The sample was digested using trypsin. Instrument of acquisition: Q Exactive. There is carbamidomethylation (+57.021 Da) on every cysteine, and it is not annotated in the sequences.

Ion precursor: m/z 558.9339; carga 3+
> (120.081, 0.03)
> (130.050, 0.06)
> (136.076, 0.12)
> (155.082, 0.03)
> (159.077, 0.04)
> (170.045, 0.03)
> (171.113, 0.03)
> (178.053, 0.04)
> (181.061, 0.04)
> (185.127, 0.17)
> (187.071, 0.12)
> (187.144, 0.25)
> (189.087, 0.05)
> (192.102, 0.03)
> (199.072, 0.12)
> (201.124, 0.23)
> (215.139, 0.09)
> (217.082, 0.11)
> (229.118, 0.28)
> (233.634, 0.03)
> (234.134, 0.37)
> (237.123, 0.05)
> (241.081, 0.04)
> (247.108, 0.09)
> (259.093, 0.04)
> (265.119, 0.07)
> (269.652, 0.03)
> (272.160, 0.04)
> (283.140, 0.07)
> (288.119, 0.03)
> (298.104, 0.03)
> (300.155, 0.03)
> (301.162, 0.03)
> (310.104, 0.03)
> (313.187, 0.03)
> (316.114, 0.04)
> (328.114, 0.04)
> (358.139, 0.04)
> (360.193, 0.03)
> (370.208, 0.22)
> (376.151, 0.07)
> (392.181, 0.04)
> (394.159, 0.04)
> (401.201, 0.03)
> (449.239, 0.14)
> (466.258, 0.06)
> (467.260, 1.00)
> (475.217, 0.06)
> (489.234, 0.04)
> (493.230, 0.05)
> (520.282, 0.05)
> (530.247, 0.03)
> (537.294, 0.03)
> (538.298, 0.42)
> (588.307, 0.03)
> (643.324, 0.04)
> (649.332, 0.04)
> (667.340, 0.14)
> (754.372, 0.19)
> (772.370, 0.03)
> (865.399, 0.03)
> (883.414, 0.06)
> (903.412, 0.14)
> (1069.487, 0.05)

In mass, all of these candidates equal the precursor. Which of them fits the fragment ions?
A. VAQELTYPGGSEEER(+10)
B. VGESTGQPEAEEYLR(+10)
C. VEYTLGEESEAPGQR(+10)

C, sequence VEYTLGEESEAPGQR(+10).

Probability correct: 0.99
Peak annotations:
- y4, 467.260
- y5, 538.298
- y4^2, 234.134
- b2, 229.118
- internal TL-28, 187.144
- a2, 201.124
- y3, 370.208
- y7, 754.372
- y1, 185.127
- y6, 667.340
- b8-18, 903.412
- internal GE, 187.071
- Imm-Y, 136.076
- internal ES-18, 199.072
- internal ES, 217.082
- internal YT-18, 247.108
- internal TL, 215.139
- internal YT, 265.119
- internal EYT-18, 376.151
- internal PGQ, 283.140
- b4-18, 475.217
- y8, 883.414
- y10, 1069.487
- b4, 493.230
- internal ES-28, 189.087
- internal YT-28, 237.123
- internal TLG, 272.160
- internal GEE, 316.114
- internal GE-28, 159.077
- internal EE-18, 241.081
- internal EYT, 394.159
- b3, 392.181
- y6-18, 649.332
- internal EE, 259.093
- y8-18, 865.399
- internal GEE-18, 298.104
- y2, 313.187
- internal LGE, 300.155
- internal LG, 171.113
- y5^2, 269.652
- b5-18, 588.307
- internal PG, 155.082
- internal SEA, 288.119
- internal TLGE, 401.201